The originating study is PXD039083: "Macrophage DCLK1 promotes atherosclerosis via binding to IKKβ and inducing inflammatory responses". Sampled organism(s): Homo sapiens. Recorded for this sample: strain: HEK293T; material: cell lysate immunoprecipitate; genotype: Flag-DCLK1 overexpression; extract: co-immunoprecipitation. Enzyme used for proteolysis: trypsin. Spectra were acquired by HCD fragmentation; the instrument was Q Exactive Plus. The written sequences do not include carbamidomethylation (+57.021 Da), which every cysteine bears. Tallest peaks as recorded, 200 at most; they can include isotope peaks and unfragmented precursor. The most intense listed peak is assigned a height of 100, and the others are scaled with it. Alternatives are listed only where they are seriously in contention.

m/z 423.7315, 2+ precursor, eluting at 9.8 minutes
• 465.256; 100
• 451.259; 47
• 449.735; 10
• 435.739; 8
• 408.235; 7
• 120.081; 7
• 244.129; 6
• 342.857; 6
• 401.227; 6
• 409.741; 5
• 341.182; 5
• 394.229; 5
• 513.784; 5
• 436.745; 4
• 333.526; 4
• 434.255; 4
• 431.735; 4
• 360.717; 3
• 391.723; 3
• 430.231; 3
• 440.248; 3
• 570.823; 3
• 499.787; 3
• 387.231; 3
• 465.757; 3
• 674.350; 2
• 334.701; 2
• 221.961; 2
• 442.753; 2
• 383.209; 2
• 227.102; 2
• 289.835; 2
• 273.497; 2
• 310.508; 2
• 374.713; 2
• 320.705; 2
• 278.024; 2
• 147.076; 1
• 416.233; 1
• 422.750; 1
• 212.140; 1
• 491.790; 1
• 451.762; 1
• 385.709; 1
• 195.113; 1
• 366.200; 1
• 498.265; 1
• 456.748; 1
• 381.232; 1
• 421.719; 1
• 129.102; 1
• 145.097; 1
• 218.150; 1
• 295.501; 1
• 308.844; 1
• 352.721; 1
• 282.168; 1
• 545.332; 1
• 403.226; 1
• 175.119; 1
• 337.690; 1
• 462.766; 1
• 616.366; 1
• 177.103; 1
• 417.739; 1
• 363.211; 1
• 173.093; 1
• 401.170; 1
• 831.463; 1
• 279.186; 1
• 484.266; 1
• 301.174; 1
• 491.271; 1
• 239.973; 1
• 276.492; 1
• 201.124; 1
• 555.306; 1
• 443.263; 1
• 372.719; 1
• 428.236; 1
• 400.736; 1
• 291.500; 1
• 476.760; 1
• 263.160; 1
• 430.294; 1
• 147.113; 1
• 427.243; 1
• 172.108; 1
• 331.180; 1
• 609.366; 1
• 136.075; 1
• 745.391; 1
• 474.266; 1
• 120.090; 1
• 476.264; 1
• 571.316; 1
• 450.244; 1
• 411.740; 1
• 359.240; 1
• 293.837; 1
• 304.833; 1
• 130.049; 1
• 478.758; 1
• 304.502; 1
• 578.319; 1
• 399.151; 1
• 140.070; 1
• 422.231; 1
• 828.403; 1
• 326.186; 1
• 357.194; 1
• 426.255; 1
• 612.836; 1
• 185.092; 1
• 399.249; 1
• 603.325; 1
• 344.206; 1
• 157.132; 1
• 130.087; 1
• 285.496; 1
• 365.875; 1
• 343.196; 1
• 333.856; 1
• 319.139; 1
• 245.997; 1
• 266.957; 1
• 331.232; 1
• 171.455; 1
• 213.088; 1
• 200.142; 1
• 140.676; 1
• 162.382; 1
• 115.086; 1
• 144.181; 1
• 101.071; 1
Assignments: 129.102 [y(1)-H2O], 218.150 [y(2)], 545.332 [y(5)], 616.366 [y(6)], 201.124 [y(2)-NH3], 430.294 [y(4)], 147.113 [y(1)], 399.151 [b(4)-H2O], 130.087 [y(1)-NH3], 331.232 [y(3)], 213.088 [b(2)-H2O]
Peptide candidates:
1) ETADVIAK (0.60)
2) none of these (0.40)